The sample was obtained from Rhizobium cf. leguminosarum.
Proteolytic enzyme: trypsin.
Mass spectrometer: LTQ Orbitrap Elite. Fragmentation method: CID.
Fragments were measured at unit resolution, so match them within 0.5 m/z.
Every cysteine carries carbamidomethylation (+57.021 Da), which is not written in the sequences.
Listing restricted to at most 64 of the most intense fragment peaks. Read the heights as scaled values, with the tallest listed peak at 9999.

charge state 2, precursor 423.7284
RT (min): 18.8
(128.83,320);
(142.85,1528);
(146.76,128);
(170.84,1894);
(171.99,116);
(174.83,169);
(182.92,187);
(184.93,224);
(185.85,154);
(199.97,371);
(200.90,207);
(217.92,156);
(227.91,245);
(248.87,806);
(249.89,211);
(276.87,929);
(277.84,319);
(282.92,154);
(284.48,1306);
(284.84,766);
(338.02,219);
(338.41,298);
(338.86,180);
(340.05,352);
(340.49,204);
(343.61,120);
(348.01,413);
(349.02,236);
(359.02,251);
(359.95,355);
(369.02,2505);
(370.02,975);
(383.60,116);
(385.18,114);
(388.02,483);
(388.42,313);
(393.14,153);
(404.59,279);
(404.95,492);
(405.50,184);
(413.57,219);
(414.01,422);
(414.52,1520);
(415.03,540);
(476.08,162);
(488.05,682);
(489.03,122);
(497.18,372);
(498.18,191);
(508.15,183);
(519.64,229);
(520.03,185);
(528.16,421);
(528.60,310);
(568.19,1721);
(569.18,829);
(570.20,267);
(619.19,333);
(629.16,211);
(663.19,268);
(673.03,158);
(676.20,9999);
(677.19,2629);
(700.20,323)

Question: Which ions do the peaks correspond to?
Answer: 359.95 (y(4)+); 488.05 (y(5)+ +Q); 619.19 (y(6)+ +M); 676.20 (y(7)+ +G); 170.84 (b(2)+ +AV); 227.91 (b(3)+ +G); 359.02 (b(4)+ +M); 629.16 (b(7)+ +QAA); 700.20 (b(8)+ +A); 128.83 (y(1)-H2O+); 142.85 (a(2)+); 414.52 (precursor-H2O++); 489.03 (y(5)+ iso1); 677.19 (y(7)+ iso1)

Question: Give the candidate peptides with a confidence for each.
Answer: AVGMQAAAK, 99%

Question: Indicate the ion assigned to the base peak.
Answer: What appears at m/z 676.20 is y(7)+, namely the last 7 residues (GMQAAAK), charge 1+.

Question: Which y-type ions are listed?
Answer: y4, y5, y6 and y7.